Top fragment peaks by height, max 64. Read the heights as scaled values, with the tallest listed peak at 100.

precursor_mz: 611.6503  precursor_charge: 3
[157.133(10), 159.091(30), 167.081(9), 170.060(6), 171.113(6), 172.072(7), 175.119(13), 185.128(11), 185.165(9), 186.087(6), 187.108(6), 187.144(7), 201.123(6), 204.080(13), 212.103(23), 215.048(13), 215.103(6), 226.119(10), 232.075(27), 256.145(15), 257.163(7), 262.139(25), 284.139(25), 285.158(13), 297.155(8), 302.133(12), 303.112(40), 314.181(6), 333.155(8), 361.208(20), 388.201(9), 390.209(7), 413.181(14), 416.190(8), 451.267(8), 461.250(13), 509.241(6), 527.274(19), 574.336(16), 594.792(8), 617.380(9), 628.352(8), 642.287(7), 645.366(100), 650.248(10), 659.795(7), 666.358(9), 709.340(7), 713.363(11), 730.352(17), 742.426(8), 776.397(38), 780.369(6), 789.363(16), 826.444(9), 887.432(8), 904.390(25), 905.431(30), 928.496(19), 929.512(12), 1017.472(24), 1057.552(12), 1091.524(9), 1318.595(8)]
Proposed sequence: KGQFLAPWEMGNIVDK 0.99
PTMs: none | Molecular formula: C84H129N21O23S | Precursor mass error: -0.0 ppm | Backbone bonds with an ion: 10 of 15 | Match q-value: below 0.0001 | Organism: Ruegeria pomeroyi | Measured neutral mass: 1831.929 Da
Fragment assignments:
159.091,imm. W
262.139,y2+
297.155,b3-NH3+
314.181,b3+
333.155,GQF internal
361.208,y3+
413.181,PWE internal
461.250,b4+
574.336,b5+
594.792,b10++
617.380,a6+
628.352,b6-NH3+
645.366,b6+
742.426,b7+
776.397,y7+
887.432,y8-H2O+
905.431,y8+
928.496,b8+
1057.552,b9+
1091.524,y9+
Probable second peptide in the scan: AC[Carbamidomethyl]AIVDSVLDFDHASGR (3+), giving y1+ 175.119, b2+ 232.075, b3+ 303.112, y4+ 390.209, y7+ 789.363, y8+ 904.390, y9+ 1017.472, y12+ 1318.595

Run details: Species listed for the study: Alteromonas macleodii and Ruegeria pomeroyi DSS-3. Conditions of this sample: strain: DSS-3; material: cells; medium: acetate. Digestion protease: trypsin. Acquisition instrument: Orbitrap Fusion.